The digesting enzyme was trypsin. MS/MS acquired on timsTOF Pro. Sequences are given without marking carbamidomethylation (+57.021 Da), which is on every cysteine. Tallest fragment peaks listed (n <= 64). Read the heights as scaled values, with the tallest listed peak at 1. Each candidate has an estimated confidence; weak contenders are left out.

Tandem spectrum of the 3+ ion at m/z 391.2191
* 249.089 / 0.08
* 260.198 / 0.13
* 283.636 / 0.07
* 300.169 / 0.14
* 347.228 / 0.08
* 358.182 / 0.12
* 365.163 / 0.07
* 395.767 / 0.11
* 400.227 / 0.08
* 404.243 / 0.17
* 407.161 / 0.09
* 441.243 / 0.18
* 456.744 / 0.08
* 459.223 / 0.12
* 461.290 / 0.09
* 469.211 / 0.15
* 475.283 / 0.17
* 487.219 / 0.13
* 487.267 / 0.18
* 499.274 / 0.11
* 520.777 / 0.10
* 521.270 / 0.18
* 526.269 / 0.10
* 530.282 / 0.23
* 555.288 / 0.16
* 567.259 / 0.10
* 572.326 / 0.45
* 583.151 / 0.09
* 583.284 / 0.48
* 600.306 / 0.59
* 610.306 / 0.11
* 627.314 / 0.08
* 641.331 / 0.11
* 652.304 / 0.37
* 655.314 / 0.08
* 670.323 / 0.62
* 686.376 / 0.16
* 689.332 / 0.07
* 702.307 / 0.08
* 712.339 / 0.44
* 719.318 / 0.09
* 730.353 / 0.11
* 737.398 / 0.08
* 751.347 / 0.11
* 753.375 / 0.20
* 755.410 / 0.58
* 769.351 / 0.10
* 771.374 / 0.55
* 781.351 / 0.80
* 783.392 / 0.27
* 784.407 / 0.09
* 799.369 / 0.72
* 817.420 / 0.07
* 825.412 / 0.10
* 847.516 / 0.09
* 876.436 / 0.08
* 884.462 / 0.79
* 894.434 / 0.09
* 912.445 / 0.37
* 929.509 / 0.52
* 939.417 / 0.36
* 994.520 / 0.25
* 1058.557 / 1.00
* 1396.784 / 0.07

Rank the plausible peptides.
IESRNPAGSIK (99%)

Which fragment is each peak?
1058.557: y10+, 600.306: b5+, 929.509: y9+, 583.284: b5-NH3+, 572.326: y6+, 912.445: b9+, 521.270: y10-NH3++, 475.283: y5+, 404.243: y4+, 686.376: y7+, 487.219: int ESRN, 260.198: y2+, 358.182: int SRN, 825.412: b8+, 520.777: y10-H2O++, 894.434: b9-H2O+, 347.228: y3+, 456.744: y9-NH3++

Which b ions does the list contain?
b5, b8 and b9.